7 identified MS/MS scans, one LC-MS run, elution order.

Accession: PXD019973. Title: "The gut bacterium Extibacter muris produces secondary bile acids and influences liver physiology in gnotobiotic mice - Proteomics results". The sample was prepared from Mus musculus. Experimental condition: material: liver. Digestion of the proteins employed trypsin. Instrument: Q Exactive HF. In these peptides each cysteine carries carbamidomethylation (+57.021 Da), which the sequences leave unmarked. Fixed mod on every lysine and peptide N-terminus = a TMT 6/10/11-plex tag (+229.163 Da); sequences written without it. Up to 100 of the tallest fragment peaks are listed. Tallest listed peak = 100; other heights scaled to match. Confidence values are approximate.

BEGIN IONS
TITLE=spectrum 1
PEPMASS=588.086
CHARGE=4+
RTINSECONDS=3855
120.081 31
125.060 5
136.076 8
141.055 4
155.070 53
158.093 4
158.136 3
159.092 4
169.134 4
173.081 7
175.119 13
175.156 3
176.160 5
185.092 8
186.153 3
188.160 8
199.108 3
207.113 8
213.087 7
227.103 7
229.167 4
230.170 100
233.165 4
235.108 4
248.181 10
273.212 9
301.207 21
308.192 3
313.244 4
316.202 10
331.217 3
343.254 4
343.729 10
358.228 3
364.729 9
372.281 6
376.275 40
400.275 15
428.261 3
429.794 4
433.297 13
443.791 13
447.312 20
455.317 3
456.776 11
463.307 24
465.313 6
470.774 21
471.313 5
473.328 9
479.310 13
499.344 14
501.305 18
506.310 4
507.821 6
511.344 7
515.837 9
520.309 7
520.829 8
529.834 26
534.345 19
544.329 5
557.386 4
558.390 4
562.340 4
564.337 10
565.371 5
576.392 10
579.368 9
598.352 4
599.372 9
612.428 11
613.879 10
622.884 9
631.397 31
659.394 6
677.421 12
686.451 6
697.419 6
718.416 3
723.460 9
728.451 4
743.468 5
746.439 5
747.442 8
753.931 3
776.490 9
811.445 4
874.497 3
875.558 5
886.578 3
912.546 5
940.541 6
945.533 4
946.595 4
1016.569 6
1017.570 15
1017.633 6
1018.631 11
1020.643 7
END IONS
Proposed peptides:
- LKGEATVSFDDPPSAK: 99%
Matched intensity: 38%; Order not shown by the fragments: K2-E4, F9-D10
Peak labels: imm F 120.081, intact tag 230.170, y4²⁺ 316.202, b1 343.254, y5²⁺ 364.729, y1 376.275, b4²⁺ 443.791, y2 447.312, b5²⁺ 479.310, b6-H2O²⁺ 520.829, b6²⁺ 529.834, y3 534.345, KGE internal 544.329, b7²⁺ 579.368, b8-H2O²⁺ 613.879, b8²⁺ 622.884, y4 631.397, y5 728.451, b10²⁺ 753.931, b11²⁺ 811.445, b4 886.578

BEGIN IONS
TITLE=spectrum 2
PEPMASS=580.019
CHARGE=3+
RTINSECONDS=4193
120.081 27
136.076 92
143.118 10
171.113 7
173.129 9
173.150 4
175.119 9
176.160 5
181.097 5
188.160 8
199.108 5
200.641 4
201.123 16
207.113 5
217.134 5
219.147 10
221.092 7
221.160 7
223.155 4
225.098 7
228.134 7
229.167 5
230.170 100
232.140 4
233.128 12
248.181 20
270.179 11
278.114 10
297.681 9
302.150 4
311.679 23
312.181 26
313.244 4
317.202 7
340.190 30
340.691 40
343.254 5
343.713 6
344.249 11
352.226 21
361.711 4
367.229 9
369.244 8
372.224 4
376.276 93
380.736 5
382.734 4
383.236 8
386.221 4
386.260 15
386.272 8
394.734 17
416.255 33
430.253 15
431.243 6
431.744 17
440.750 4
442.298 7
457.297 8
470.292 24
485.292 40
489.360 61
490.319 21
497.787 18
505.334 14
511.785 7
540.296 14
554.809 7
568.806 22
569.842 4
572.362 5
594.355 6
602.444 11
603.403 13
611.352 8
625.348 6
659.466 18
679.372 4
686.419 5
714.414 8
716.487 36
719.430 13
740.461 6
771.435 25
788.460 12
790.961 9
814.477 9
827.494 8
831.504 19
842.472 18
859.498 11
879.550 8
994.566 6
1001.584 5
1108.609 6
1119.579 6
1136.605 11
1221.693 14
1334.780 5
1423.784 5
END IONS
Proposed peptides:
- RTPFGAYGGLLK: 99%
Matched intensity: 49%; Order not shown by the fragments: T2-G5
Peak labels: imm F 120.081, imm Y 136.076, GGL internal 228.134, intact tag 230.170, YGG internal 278.114, PFG internal 302.150, y1 376.276, b5-NH3²⁺ 386.221, b1 386.272, b5²⁺ 394.734, b6²⁺ 430.253, b2-NH3 470.292, y2 489.360, b7²⁺ 511.785, b8²⁺ 540.296, b9²⁺ 568.806, y3 602.444, b10²⁺ 625.348, y4 659.466, b4-NH3 714.414, y5 716.487, b5-NH3 771.435, b5 788.460, a6 831.504, b6-NH3 842.472, b6 859.498, y6 879.550, a9 1108.609, b9-NH3 1119.579, b9 1136.605

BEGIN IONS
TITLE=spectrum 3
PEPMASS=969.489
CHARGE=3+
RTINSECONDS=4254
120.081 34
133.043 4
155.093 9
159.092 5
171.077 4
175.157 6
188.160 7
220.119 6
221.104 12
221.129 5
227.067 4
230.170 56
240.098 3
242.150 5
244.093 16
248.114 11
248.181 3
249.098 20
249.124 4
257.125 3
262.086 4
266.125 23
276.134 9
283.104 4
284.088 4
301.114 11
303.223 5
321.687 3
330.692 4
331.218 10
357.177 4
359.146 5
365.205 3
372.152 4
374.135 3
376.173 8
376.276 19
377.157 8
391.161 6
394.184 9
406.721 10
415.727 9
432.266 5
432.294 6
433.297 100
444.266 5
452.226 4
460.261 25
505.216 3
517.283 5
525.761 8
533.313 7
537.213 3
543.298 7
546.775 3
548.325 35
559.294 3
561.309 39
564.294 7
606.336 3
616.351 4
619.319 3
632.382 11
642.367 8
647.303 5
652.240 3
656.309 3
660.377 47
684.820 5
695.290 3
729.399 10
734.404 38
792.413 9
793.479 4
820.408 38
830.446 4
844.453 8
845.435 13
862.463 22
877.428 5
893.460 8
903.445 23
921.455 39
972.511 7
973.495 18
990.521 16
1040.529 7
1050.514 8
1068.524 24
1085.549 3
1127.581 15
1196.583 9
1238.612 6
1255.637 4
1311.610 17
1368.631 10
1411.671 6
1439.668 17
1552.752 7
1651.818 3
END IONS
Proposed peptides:
- TETVCTFQDGALVQHQQWDGK: 99%
Matched intensity: 79%; Order not shown by the fragments: none
Peak labels: imm F 120.081, imm C(cam) 133.043, imm W 159.092, TF-CO internal 221.129, intact tag 230.170, GAL internal 242.150, QD internal 244.093, TF internal 249.124, QQ internal 257.125, CT internal 262.086, QH internal 266.125, FQ internal 276.134, QDG internal 301.114, a1 303.223, b1 331.218, DGAL internal 357.177, QDGA internal 372.152, y1 376.276, FQD internal 391.161, QHQ internal 394.184, a2 432.266, y2 433.297, b2 460.261, a3 533.313, CTFQ internal 537.213, b3-H2O 543.298, y3 548.325, b3 561.309, y7²⁺ 564.294, y8-H2O²⁺ 619.319, a4 632.382, b4-H2O 642.367, b4 660.377, y4 734.404, a5 792.413, b5 820.408, y5-H2O 844.453, y5-NH3 845.435, y5 862.463, a6 893.460, b6-H2O 903.445, b6 921.455, y6-H2O 972.511, y6-NH3 973.495, y6 990.521, a7 1040.529, b7-H2O 1050.514, b7 1068.524, y7 1127.581, b8 1196.583, y8-NH3 1238.612, y8 1255.637, b9 1311.610, b10 1368.631, a11 1411.671, b11 1439.668, b12 1552.752, b13 1651.818

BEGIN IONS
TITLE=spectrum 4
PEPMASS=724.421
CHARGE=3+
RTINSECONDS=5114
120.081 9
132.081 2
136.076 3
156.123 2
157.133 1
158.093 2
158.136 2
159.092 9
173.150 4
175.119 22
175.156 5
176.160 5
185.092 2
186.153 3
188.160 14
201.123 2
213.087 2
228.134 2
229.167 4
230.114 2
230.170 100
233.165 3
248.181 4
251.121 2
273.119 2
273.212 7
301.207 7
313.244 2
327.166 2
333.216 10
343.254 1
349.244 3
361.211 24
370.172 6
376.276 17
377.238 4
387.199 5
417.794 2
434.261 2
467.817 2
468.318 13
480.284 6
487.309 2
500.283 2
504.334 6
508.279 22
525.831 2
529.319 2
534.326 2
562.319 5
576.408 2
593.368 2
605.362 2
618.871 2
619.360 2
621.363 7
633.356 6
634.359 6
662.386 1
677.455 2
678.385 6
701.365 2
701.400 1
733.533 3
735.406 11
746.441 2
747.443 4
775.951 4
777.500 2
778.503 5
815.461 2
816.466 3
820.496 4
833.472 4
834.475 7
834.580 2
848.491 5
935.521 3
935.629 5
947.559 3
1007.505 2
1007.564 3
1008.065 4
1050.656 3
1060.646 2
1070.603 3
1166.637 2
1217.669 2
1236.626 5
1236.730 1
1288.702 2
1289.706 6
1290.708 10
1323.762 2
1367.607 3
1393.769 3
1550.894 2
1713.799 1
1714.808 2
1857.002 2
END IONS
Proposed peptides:
- MFIGGLSWDTTKK: 99%
Matched intensity: 54%; Order not shown by the fragments: none
Peak labels: imm F 120.081, imm W 159.092, IGG internal 228.134, intact tag 230.170, a1 333.216, b1 361.211, y1 376.276, y3²⁺ 417.794, y4²⁺ 468.318, a2 480.284, b2 508.279, y5²⁺ 525.831, a3 593.368, y6²⁺ 618.871, b3 621.363, y7²⁺ 662.386, b4 678.385, y2 733.533, b5 735.406, y9²⁺ 747.443, y10²⁺ 775.951, a6 820.496, y3 834.580, b6 848.491, b7 935.521, y4 935.629, y5 1050.656, b9 1236.626, y6 1236.730, y7 1323.762, y10 1550.894
Probable second peptide in the scan: FGQAISLLPDR (2+, m/z 723.42): y1 175.119, y3 387.199, b2 434.261, y4 500.283, b3 562.319, b4 633.356, b5 746.441, b6 833.472

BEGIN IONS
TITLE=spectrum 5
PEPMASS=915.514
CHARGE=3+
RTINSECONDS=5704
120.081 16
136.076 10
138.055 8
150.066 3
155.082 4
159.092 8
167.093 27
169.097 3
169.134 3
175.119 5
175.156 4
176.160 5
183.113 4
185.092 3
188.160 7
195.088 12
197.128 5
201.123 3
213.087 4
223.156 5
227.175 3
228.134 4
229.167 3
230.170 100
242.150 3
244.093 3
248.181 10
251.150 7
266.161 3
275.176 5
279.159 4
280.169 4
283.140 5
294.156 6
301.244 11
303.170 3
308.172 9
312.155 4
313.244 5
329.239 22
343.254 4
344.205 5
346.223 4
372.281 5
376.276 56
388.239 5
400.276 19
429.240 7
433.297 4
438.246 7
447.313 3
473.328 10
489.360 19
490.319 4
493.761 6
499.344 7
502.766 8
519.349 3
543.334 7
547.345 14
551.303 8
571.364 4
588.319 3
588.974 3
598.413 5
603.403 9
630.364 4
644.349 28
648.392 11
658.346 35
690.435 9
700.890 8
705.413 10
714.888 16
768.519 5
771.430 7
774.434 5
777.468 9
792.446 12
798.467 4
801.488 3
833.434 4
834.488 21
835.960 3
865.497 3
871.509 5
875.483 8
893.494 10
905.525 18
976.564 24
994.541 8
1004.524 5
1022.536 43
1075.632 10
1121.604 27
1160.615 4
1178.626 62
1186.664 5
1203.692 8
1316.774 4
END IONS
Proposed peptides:
- VAFTGSTEVGHLIQVAAGSSNLK: 99%
Matched intensity: 71%; Order not shown by the fragments: none
Peak labels: imm F 120.081, GH-CO internal 167.093, GH internal 195.088, HL-CO internal 223.156, LI internal 227.175, QV internal 228.134, intact tag 230.170, IQ internal 242.150, HL internal 251.150, VGH internal 294.156, a1 301.244, GHL internal 308.172, b1 329.239, a2 372.281, y1 376.276, b2 400.276, y2 489.360, a3 519.349, b3 547.345, y3 603.403, b4 648.392, b11²⁺ 658.346, y4 690.435, b5 705.413, b12²⁺ 714.888, b13²⁺ 771.430, b6-H2O 774.434, y5 777.468, b6 792.446, y6 834.488, a7 865.497, b7-H2O 875.483, b7 893.494, y7 905.525, y8 976.564, a8 994.541, b8-H2O 1004.524, b8 1022.536, y9 1075.632, b9 1121.604, b10-H2O 1160.615, b10 1178.626, y10-NH3 1186.664, y10 1203.692, y11 1316.774

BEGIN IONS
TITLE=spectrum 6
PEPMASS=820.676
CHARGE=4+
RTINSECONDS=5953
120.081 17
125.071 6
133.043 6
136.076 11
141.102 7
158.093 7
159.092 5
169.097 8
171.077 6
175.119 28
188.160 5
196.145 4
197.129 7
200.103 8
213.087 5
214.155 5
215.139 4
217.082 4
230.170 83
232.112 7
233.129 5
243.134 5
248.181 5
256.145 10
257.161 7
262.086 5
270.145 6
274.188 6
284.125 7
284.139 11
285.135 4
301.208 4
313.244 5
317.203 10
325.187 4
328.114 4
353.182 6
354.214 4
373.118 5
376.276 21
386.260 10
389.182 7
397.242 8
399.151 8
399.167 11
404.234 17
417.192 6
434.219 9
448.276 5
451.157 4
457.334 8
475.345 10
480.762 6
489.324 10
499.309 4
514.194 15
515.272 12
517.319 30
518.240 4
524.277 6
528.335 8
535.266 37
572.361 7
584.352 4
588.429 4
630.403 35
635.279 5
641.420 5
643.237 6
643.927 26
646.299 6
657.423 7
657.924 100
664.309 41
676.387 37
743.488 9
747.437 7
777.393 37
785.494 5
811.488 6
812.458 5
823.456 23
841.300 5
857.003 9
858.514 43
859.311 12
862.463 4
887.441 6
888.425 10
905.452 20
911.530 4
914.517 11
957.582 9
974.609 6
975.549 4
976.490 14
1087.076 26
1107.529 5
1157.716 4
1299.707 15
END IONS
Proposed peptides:
- SSILLDVKPWDDETDMAQLETCVR: 90%
Matched intensity: 63%; Order not shown by the fragments: P9-D11, E13-D15
Peak labels: imm C(cam) 133.043, y1-NH3 158.093, imm W 159.092, y1 175.119, AQ internal 200.103, LE-CO internal 215.139, TD internal 217.082, intact tag 230.170, LE internal 243.134, PW-CO internal 256.145, y2-NH3 257.161, TC internal 262.086, y2 274.188, PW internal 284.139, b1 317.203, PWD internal 399.167, b2 404.234, y3-NH3 417.192, y3 434.219, VK internal 457.334, a3 489.324, b3-H2O 499.309, PWDD internal 514.194, b3 517.319, y4-NH3 518.240, y4 535.266, DVK internal 572.361, b4 630.403, PWDDE internal 643.237, y5-H2O 646.299, b8²⁺ 657.924, y5 664.309, b5 743.488, y6 777.393, b11²⁺ 857.003, b6 858.514, y7-H2O 887.441, y7-NH3 888.425, y7 905.452, b12²⁺ 914.517, b7 957.582, y8 976.490, b15²⁺ 1087.076, y9 1107.529

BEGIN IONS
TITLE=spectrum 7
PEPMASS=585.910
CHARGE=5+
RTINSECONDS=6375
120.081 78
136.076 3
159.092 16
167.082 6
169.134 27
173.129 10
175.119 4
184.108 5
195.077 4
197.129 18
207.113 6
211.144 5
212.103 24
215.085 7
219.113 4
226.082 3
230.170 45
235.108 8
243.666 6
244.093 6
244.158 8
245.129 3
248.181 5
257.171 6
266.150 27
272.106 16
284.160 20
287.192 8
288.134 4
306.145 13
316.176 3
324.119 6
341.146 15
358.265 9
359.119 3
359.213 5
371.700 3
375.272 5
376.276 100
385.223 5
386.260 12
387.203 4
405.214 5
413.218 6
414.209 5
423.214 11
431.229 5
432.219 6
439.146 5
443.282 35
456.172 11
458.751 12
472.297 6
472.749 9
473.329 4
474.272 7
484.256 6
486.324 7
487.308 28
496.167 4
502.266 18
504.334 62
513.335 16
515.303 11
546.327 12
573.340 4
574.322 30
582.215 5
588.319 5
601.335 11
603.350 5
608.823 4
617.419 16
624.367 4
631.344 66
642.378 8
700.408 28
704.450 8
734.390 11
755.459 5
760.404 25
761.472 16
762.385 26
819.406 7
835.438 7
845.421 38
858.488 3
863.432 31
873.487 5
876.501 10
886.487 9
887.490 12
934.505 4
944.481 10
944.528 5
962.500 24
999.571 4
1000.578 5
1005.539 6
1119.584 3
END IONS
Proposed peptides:
- GVGMGMTVPVSFAVFPNEDGSLQK: 99%
Matched intensity: 73%; Order not shown by the fragments: P9-F15
Peak labels: imm F 120.081, VP-CO internal 169.134, PN-CO internal 184.108, VP internal 197.129, SF-CO internal 207.113, PN internal 212.103, FA internal 219.113, NE-H2O internal 226.082, intact tag 230.170, SF internal 235.108, NE internal 244.093, y2-NH3²⁺ 244.158, FP internal 245.129, PVS-H2O internal 266.150, PVS internal 284.160, b1 287.192, SFA-H2O internal 288.134, SFA internal 306.145, PNE internal 341.146, a2 358.265, NED internal 359.119, y1 376.276, b2 386.260, VSFA internal 405.214, PVSF internal 431.229, b3 443.282, PNED internal 456.172, y2-H2O 486.324, y2-NH3 487.308, PVSFA internal 502.266, y2 504.334, a4 546.327, b4 574.322, PVSFAV internal 601.335, a5 603.350, y9²⁺ 608.823, y3 617.419, b5 631.344, y4 704.450, a6 734.390, y5 761.472, b6 762.385, a7 835.438, b7-H2O 845.421, y6-H2O 858.488, b7 863.432, y6 876.501, a8 934.505, b8-H2O 944.481, b8 962.500, y7 1005.539, y8 1119.584